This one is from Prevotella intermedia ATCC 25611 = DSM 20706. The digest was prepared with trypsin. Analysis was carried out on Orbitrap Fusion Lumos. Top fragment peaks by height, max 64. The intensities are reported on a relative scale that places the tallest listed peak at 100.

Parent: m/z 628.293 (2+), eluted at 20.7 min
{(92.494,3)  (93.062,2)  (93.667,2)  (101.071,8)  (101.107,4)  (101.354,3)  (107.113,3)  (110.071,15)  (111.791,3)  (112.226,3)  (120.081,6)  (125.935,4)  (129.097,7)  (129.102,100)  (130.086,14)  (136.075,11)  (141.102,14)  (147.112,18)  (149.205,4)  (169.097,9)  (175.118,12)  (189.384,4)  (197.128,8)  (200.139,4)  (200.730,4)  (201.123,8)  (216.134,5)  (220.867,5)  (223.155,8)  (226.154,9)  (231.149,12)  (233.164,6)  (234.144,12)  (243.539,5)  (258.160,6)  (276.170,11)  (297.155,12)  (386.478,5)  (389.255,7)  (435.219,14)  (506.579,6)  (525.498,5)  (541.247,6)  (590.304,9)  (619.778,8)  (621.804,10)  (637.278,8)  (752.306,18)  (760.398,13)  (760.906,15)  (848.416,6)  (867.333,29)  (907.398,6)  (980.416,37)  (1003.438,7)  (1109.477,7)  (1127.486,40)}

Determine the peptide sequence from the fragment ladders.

In neutral form, the 2+ precursor at m/z 628.293 has a mass of 1254.571 Da.

y series | from C-terminus | start H2O + H+ (19.018):
y1 147.112: +128.094 = K
y2 234.144: +87.032 = S
y4 435.219: +201.075 = a gap that fits N + S (order open)
y6 637.278: +202.059 = a gap that fits A + M, or D + S (order open)
y7 752.306: +115.028 = D
y8 867.333: +115.027 = D
y9 980.416: +113.083 = L/I
y10 1127.486: +147.070 = F
From the last y ion up to MH+: 128.09 = K

The b-ion series, read from the N-terminus, with a start of 1.007 (one proton):
b2 276.170: +275.163 = a gap that fits F + K (order open)
b3 389.255: +113.085 = L/I
b 1109.477: +720.222 = a stretch that the mass alone does not identify
Subtract the last b ion from the whole peptide (MH+, less water): 128.09 = K

Together the steps give KFLDD<gap 202.059><gap 201.075>SK, with each open stretch written as its mass. Mass does not tell L from I, so L stands for either.

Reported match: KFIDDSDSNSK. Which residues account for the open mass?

SD accounts for the 202.059 gap (calc. 202.059).
SN accounts for the 201.075 gap (calc. 201.075).
Peptide mass: 1254.573 Da (calculated).

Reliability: 0.99
Fragment assignments:
ion	m/z
y1	147.11
y2	234.14
y4	435.22
y6	637.28
y7	752.31
y8	867.33
y9	980.42
y10	1127.49
b2	276.17
b3	389.26
b10	1109.48
y1-H2O	129.10
y1-NH3	130.09
y2-H2O	216.13
b2-H2O	258.16
a1	101.11
prec-NH3 2+	619.78
immonium F	120.08